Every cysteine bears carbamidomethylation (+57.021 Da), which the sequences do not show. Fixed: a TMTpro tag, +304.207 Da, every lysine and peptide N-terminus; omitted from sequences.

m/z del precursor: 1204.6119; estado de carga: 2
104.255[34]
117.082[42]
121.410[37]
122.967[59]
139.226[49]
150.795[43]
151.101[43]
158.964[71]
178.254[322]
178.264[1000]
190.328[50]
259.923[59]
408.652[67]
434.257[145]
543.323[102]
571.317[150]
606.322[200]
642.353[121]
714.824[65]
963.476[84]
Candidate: EHAPSIIFMDEIDSIGSSR
Probability correct: 0.90
Elemental formula: C98[13C]7H167N25[15N]2O35S; Calculated mass: 2407.2014 Da; Error: +3.3 ppm; Bonds covered: 5 of 18; Protein: 26S proteasome regulatory subunit 8 (Psmc5, P62196); Residues: 240-258; Protein's organism: Mus musculus; Measured neutral mass: 2407.209 Da; Order not shown by the fragments: P4-D10, E11-D13, S14-R19
Identified fragments:
606.322	y6
963.476	y9
434.257	b1
571.317	b2
642.353	b3
543.323	a2

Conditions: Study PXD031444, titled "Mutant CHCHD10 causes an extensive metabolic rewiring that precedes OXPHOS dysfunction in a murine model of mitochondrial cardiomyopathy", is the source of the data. The sample was prepared from Mus musculus. Recorded for this sample: material: heart. The peptides result from digestion with trypsin. Instrument: Orbitrap Fusion Lumos; fragmentation: HCD.